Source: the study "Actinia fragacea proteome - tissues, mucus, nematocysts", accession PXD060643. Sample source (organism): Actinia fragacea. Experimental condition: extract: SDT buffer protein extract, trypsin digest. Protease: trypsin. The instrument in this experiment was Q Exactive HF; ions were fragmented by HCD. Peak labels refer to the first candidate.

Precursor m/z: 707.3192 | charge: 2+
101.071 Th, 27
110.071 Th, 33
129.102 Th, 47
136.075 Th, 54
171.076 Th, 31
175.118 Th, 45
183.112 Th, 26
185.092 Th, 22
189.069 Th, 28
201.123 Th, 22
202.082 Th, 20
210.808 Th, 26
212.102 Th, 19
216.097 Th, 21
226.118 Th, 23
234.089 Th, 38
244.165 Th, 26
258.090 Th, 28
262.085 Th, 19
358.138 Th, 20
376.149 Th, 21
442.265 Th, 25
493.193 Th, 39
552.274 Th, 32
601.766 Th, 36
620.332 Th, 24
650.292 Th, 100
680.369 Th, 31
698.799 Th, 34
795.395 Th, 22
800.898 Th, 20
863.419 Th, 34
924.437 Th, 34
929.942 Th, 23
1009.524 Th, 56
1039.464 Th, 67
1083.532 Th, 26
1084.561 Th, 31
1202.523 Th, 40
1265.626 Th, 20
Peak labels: y10(2+) at 650.292, y8 at 1039.464, immonium Y at 136.075, y1 at 175.118, y9 at 1202.523, y9(2+) at 601.766, y7 at 924.437, p-17(2+) at 698.799, y4 at 552.274, y5 at 680.369, y6 at 795.395, internal PYD at 376.149, b3-17 at 358.138, b2 at 212.102
Suggested sequence: NPYDEDKFTER (prob. 99%)
PTMs: none | Calculated mass: 1412.6208 Da | Precursor mass error: +2.1 ppm | Explained intensity: 43% | Termini: one end was not made by the enzyme | Residues the ladder does not order: F8-E10